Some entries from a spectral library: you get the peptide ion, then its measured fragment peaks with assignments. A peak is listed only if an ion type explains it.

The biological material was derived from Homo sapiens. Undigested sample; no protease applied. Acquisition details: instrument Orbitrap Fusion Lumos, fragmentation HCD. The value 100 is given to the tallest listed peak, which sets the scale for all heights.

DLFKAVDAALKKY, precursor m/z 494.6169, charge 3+
120.081	73	imm F
136.076	62	imm Y
201.123	100	a2
229.118	19	b2
242.186	9	internal-LK
276.169	13	internal-FK
310.175	26	y2
347.218	23	y6++
438.272	15	y3
456.276	10	y12+++
488.938	13	precursor-NH3+++
551.356	18	y4
553.833	17	y10++
575.318	14	b5
622.395	15	y5
627.366	37	y11++
789.413	24	b7
808.454	13	y7
978.561	15	y9
Confidence: confident

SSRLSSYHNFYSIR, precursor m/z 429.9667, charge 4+
110.071	53	imm H
120.081	29	imm F
136.076	100	imm Y
175.119	27	y1
288.203	18	y2
331.172	14	b3
375.235	96	y3
459.725	30	b8++
468.738	20	y7++
516.747	70	b9++
543.943	19	y13+++
590.281	17	b10++
781.385	25	b7
799.411	39	y6
Confidence: confident

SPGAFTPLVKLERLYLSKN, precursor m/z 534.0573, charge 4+
120.081	55	imm F
133.061	26	y1
136.076	14	imm Y
157.097	56	a2
185.092	31	b2
211.144	9	internal-PL
216.134	12	internal-SK
221.129	11	internal-FT-CO
242.113	14	b3
249.123	12	internal-FT
276.134	14	internal-GAF
313.151	9	b4
377.181	9	internal-GAFT
474.234	9	internal-PGAFT
512.299	100	y18++++
512.550	96	y18++++ isotope
524.987	33	y13+++
525.322	36	y13+++ isotope
529.801	11	precursor-NH3++++
558.670	16	y14+++
568.326	14	y9++
607.696	11	y15+++
631.371	9	y16+++
632.375	22	y10++
650.379	30	y17+++
681.909	15	y11++
778.468	13	y13-NH3++
786.977	84	y13++
837.503	17	y14++
911.035	11	y15++
Confidence: confident